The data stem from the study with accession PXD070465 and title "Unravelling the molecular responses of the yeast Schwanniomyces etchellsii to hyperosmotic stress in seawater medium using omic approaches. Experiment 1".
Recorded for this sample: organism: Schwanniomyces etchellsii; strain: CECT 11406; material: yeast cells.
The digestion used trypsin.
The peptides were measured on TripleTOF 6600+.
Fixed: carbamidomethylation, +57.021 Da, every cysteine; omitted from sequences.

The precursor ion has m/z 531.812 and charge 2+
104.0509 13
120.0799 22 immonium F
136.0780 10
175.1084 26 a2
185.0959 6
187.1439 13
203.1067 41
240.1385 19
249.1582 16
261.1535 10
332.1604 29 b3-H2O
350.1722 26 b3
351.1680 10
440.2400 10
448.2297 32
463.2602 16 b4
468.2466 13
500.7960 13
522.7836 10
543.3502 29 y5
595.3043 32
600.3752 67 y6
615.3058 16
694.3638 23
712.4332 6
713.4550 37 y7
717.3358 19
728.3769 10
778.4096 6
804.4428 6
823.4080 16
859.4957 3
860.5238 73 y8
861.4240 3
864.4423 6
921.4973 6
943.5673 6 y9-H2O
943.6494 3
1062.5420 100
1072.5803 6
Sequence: TTFIGPLVSK
Assignment confidence: probable
Other possibilities: none close
Modified residues: none; Calculated mass: 1061.6121 Da